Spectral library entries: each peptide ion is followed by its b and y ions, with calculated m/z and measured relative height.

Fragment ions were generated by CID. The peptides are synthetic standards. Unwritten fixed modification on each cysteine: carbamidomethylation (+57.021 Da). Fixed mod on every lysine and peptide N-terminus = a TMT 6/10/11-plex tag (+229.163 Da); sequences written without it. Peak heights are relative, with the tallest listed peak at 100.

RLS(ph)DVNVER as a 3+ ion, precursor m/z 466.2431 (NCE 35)
175.119 (24) = y(1)
193.639 (5) = b(1) 2+
250.181 (4) = b(2) 2+
259.140 (7) = y(4) 2+
304.162 (7) = y(2)
333.681 (11) = b(3) 2+
386.271 (2) = b(1)
391.194 (100) = b(4) 2+
403.230 (70) = y(3)
440.728 (43) = b(5) 2+
449.687 (8) = y(7) 2+
497.750 (26) = b(6) 2+
499.355 (4) = b(2)
506.229 (2) = y(8) 2+
517.273 (45) = y(4)
547.284 (21) = b(7) 2+
611.805 (61) = b(8) 2+
616.341 (71) = y(5)
666.354 (4) = b(3)
731.368 (18) = y(6)
781.381 (1) = b(4)
880.449 (5) = b(5)

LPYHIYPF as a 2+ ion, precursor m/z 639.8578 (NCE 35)
263.139 (59) = y(2)
343.254 (3) = b(1)
370.718 (42) = b(4) 2+
426.202 (38) = y(3)
427.260 (100) = b(5) 2+
508.792 (57) = b(6) 2+
539.286 (2) = y(4)
557.318 (10) = b(7) 2+
603.370 (12) = b(3)
676.345 (1) = y(5)
740.429 (18) = b(4)
853.513 (52) = b(5)
936.461 (2) = y(7)
1016.577 (92) = b(6)

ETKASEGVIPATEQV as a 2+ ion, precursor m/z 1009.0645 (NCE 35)
359.213 (2) = b(1)
476.235 (1) = y(4)
581.329 (12) = b(7) 2+
630.864 (26) = b(8) 2+
644.325 (47) = y(6)
687.406 (54) = b(9) 2+
735.932 (3) = b(10) 2+
757.409 (10) = y(7)
771.451 (9) = b(11) 2+
817.518 (3) = b(3)
821.974 (5) = b(12) 2+
886.496 (13) = b(13) 2+
888.555 (5) = b(4)
913.499 (2) = y(9)
950.525 (15) = b(14) 2+
975.588 (2) = b(5)
1104.630 (12) = b(6)
1161.652 (5) = b(7)
1260.720 (39) = b(8)
1373.804 (100) = b(9)
1541.894 (4) = b(11)
1642.942 (1) = b(12)
1658.916 (1) = y(14)
1771.984 (2) = b(13)

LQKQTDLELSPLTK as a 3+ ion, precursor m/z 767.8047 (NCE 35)
343.254 (3) = b(1)
344.234 (2) = y(4) 2+
376.276 (8) = y(1)
414.789 (2) = b(3) 2+
471.313 (2) = b(2)
477.323 (15) = y(2)
478.818 (2) = b(4) 2+
529.342 (6) = b(5) 2+
565.355 (2) = y(8) 2+
586.856 (100) = b(6) 2+
590.407 (6) = y(3)
643.398 (17) = b(7) 2+
687.460 (80) = y(4)
707.919 (96) = b(8) 2+
774.492 (19) = y(5)
807.977 (87) = b(10) 2+
856.503 (2) = b(11) 2+
887.576 (19) = y(6)
913.045 (7) = b(12) 2+
916.051 (2) = y(12) 2+
956.629 (1) = b(4)
963.569 (4) = b(13) 2+
980.080 (7) = y(13) 2+
1016.619 (8) = y(7)
1129.703 (23) = y(8)
1172.704 (2) = b(6)
1244.730 (2) = y(9)
1285.788 (1) = b(7)
1414.831 (2) = b(8)
1527.915 (2) = b(9)
1614.947 (2) = b(10)

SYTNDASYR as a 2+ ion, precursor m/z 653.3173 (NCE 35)
317.202 (4) = b(1)
338.182 (1) = y(2)
425.214 (2) = y(3)
480.266 (5) = b(2)
496.251 (88) = y(4)
581.313 (4) = b(3)
611.278 (2) = y(5)
695.356 (4) = b(4)
725.321 (3) = y(6)
810.383 (100) = b(5)
826.369 (6) = y(7)
881.420 (11) = b(6)
968.452 (15) = b(7)
989.432 (6) = y(8)
1131.516 (5) = b(8)

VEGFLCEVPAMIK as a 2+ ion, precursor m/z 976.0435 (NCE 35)
329.239 (6) = b(1)
376.276 (19) = y(1)
458.281 (14) = b(2)
489.360 (10) = y(2)
515.303 (9) = b(3)
620.400 (10) = y(3)
662.371 (23) = b(4)
691.437 (3) = y(4)
747.406 (5) = y(11) 2+
775.455 (21) = b(5)
788.490 (100) = y(5)
887.559 (21) = y(6)
935.486 (11) = b(6)
1016.601 (9) = y(7)
1064.528 (46) = b(7)
1163.597 (62) = b(8)
1176.632 (20) = y(8)
1260.650 (1) = b(9)
1289.716 (13) = y(9)
1331.687 (6) = b(10)
1436.784 (3) = y(10)
1462.727 (6) = b(11)
1493.806 (11) = y(11)
1575.811 (8) = b(12)
1622.848 (7) = y(12)

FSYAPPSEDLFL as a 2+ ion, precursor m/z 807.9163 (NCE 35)
279.170 (6) = y(2)
377.239 (4) = b(1)
507.281 (1) = y(4)
627.334 (10) = b(3)
698.371 (100) = b(4)
795.424 (1) = b(5)
917.461 (71) = y(8)
979.509 (3) = b(7)
988.499 (7) = y(9)
1108.551 (6) = b(8)
1223.578 (9) = b(9)
1238.594 (4) = y(11)
1336.662 (20) = b(10)

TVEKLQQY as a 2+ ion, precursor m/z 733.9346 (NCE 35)
310.140 (2) = y(2)
331.218 (11) = b(1)
430.286 (8) = b(2)
458.797 (21) = b(4) 2+
515.339 (29) = b(5) 2+
559.329 (20) = b(3)
579.368 (98) = b(6) 2+
643.398 (100) = b(7) 2+
908.540 (26) = y(5)
916.587 (11) = b(4)
1029.671 (15) = b(5)
1037.583 (17) = y(6)
1136.651 (18) = y(7)
1157.729 (12) = b(6)

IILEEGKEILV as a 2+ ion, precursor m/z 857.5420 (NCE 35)
343.254 (13) = b(1)
456.338 (12) = b(2)
569.422 (10) = b(3)
621.397 (11) = b(7) 2+
685.918 (71) = b(8) 2+
698.465 (17) = b(4)
742.460 (100) = b(9) 2+
799.002 (94) = b(10) 2+
827.508 (15) = b(5)
830.555 (2) = y(5)
884.529 (2) = b(6)
887.576 (15) = y(6)
1016.619 (14) = y(7)
1145.661 (12) = y(8)
1258.746 (16) = y(9)
1370.830 (2) = b(8)
1371.830 (20) = y(10)

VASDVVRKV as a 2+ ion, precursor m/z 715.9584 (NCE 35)
329.239 (23) = b(1)
365.760 (3) = y(4) 2+
400.276 (14) = b(2)
415.295 (30) = y(5) 2+
472.808 (4) = y(6) 2+
475.344 (18) = y(2)
478.790 (6) = b(7) 2+
487.308 (10) = b(3)
516.324 (4) = y(7) 2+
551.843 (6) = y(8) 2+
602.335 (100) = b(4)
631.445 (9) = y(3)
657.419 (34) = b(8) 2+
701.403 (17) = b(5)
730.514 (12) = y(4)
800.472 (8) = b(6)
829.582 (94) = y(5)
944.609 (9) = y(6)
956.573 (12) = b(7)
1031.641 (19) = y(7)
1102.678 (46) = y(8)

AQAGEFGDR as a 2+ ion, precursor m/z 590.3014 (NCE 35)
175.119 (17) = y(1)
301.207 (15) = b(1)
312.143 (2) = y(5) 2+
347.167 (2) = y(3)
376.172 (7) = y(7) 2+
429.266 (19) = b(2)
494.236 (74) = y(4)
500.303 (13) = b(3)
557.324 (12) = b(4)
623.278 (2) = y(5)
680.300 (12) = y(6)
686.367 (100) = b(5)
751.337 (16) = y(7)
833.435 (23) = b(6)
879.396 (20) = y(8)
890.457 (12) = b(7)
1005.484 (90) = b(8)

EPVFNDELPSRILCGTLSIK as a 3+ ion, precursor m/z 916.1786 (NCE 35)
359.213 (18) = b(1)
376.276 (12) = y(1)
456.266 (2) = b(2)
489.360 (4) = y(2)
555.334 (5) = b(3)
576.392 (8) = y(3)
617.376 (1) = y(9) 2+
689.476 (4) = y(4)
695.426 (2) = y(10) 2+
702.402 (4) = b(4)
738.942 (2) = y(11) 2+
757.396 (6) = b(11) 2+
787.469 (16) = y(12) 2+
790.524 (5) = y(5)
813.938 (3) = b(12) 2+
816.445 (5) = b(5)
844.010 (29) = y(13) 2+
847.545 (9) = y(6)
870.480 (6) = b(13) 2+
908.532 (23) = y(14) 2+
931.472 (29) = b(6)
950.495 (4) = b(14) 2+
966.045 (2) = y(15) 2+
1007.576 (7) = y(7)
1023.067 (5) = y(16) 2+
1029.530 (5) = b(16) 2+
1060.515 (15) = b(7)
1086.072 (7) = b(17) 2+
1096.601 (12) = y(17) 2+
1120.660 (8) = y(8)
1129.588 (9) = b(18) 2+
1146.135 (3) = y(18) 2+
1173.599 (11) = b(8)
1186.130 (12) = b(19) 2+
1194.661 (100) = y(19) 2+
1233.744 (3) = y(9)
1270.652 (1) = b(9)
1573.930 (2) = y(12)

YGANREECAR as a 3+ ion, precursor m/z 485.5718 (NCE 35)
175.119 (23) = y(1)
246.156 (6) = y(2)
393.234 (10) = b(1)
396.222 (17) = b(5) 2+
406.187 (26) = y(3)
410.690 (5) = y(6) 2+
450.255 (40) = b(2)
460.743 (19) = b(6) 2+
467.712 (28) = y(7) 2+
503.230 (6) = y(8) 2+
521.292 (25) = b(3)
525.264 (36) = b(7) 2+
531.741 (14) = y(9) 2+
535.229 (24) = y(4)
605.280 (39) = b(8) 2+
635.335 (10) = b(4)
640.798 (100) = b(9) 2+
664.272 (26) = y(5)

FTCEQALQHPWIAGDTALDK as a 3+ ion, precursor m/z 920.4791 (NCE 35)
338.216 (1) = y(4) 2+
376.276 (67) = y(1)
377.239 (17) = b(1)
474.764 (5) = y(7) 2+
478.286 (13) = b(2)
491.303 (14) = y(2)
604.387 (20) = y(3)
638.317 (11) = b(3)
659.864 (25) = y(10) 2+
672.832 (51) = b(9) 2+
675.424 (18) = y(4)
708.390 (34) = y(11) 2+
721.358 (18) = b(10) 2+
767.360 (13) = b(4)
776.472 (49) = y(5)
814.398 (54) = b(11) 2+
870.940 (76) = b(12) 2+
891.498 (26) = y(6)
895.418 (24) = b(5)
897.491 (21) = y(14) 2+
906.459 (74) = b(13) 2+
934.969 (9) = b(14) 2+
948.520 (64) = y(7)
966.455 (24) = b(6)
992.483 (58) = b(15) 2+
997.039 (4) = y(16) 2+
1019.557 (97) = y(8)
1043.007 (11) = b(16) 2+
1061.560 (12) = y(17) 2+
1078.525 (16) = b(17) 2+
1079.539 (42) = b(7)
1132.641 (26) = y(9)
1135.067 (24) = b(18) 2+
1141.575 (5) = y(18) 2+
1192.581 (92) = b(19) 2+
1207.598 (82) = b(8)
1318.720 (14) = y(10)
1344.657 (66) = b(9)
1415.773 (100) = y(11)
1441.710 (4) = b(10)
1552.832 (1) = y(12)
1983.958 (1) = b(15)